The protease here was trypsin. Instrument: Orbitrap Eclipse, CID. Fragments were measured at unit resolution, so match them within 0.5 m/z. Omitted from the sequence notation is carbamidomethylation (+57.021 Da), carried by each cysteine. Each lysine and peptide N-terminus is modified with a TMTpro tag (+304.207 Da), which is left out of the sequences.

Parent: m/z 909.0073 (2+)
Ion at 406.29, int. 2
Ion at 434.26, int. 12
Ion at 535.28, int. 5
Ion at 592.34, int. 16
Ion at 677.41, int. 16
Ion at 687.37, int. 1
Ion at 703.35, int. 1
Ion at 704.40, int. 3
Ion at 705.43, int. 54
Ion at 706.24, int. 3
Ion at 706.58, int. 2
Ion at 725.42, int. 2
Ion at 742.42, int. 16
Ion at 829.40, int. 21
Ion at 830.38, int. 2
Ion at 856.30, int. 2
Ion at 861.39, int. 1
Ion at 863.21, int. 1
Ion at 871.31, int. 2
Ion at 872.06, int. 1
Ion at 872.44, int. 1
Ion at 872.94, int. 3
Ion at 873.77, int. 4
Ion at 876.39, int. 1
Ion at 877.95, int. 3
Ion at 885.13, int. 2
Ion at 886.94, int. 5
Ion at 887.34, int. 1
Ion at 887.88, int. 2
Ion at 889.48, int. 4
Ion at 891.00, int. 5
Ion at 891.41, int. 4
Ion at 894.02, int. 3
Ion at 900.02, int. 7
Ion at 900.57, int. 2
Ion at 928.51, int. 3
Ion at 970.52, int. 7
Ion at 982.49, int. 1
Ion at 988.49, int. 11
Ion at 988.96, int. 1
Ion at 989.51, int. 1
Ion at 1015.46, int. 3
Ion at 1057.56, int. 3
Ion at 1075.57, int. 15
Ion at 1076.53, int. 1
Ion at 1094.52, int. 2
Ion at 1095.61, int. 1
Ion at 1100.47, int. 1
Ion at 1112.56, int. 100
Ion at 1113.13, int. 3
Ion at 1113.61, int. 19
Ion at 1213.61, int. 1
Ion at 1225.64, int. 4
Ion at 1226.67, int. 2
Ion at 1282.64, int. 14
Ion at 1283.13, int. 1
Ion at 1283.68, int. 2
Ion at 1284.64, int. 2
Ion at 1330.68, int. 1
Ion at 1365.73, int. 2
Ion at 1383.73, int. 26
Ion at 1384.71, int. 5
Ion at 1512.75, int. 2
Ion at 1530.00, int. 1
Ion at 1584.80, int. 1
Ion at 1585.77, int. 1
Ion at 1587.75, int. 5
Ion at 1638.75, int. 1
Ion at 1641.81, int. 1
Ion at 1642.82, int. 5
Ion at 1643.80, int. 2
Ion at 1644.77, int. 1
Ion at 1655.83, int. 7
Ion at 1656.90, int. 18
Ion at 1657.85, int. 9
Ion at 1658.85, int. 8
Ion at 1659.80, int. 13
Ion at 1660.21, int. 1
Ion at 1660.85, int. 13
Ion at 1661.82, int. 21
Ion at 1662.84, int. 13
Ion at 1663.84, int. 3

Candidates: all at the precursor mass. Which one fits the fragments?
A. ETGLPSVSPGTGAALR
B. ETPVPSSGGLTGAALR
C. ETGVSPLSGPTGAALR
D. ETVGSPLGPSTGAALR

Pick A, ETGLPSVSPGTGAALR. Matched b and y ions per candidate: 18 for A, 8 for B, 13 for C and 10 for D.

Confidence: 0.99
What each peak is:
434.26 → b1
535.28 → b2
592.34 → b3
677.41 → a4
705.43 → b4
706.24 → b4 isotope
742.42 → y8
829.40 → y9
830.38 → y9 isotope
889.48 → b6
900.02 → parent-H2O++
928.51 → y10
970.52 → b7-H2O
988.49 → b7
1015.46 → y11
1057.56 → b8-H2O
1075.57 → b8
1076.53 → b8 isotope
1112.56 → y12
1225.64 → y13
1226.67 → y13 isotope
1282.64 → y14
1330.68 → b11
1383.73 → y15
1384.71 → y15 isotope
1512.75 → b14-NH3
1642.82 → b15
1643.80 → b15 isotope